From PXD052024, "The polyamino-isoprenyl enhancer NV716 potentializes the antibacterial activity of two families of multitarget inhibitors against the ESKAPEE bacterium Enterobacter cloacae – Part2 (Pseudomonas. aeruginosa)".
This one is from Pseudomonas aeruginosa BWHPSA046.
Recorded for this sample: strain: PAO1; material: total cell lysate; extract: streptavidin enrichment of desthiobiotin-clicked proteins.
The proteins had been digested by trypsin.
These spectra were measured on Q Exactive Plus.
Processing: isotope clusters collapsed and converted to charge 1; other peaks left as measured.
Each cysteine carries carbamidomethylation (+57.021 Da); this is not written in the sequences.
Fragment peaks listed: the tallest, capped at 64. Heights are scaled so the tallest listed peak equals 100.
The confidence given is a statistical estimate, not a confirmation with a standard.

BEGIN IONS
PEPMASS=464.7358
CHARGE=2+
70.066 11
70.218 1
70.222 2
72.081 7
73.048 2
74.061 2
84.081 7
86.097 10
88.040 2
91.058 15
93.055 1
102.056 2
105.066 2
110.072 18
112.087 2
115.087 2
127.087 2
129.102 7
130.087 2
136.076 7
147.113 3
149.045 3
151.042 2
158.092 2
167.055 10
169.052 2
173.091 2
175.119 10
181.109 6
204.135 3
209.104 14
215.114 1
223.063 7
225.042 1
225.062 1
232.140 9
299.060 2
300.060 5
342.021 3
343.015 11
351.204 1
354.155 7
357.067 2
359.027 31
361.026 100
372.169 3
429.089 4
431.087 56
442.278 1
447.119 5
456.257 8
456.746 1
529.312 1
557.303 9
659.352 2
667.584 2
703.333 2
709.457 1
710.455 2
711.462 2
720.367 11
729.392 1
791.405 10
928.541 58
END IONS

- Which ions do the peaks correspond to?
  175.12 → y1
232.14 → y2
557.30 → y5
720.37 → y6
791.41 → y7
209.10 → b2
372.17 → b3
158.09 → y1-NH3
215.11 → y2-NH3
354.16 → b3-H2O
181.11 → a2
70.07 → immonium P
86.10 → immonium L/I
88.04 → immonium D
110.07 → immonium H
112.09 → immonium R-NH3
136.08 → immonium Y

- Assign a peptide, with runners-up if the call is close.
  HAYPLDGR - 0.98

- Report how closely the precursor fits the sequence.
  The theoretical value, m/z 464.7354, yields a relative error of +0.8 ppm.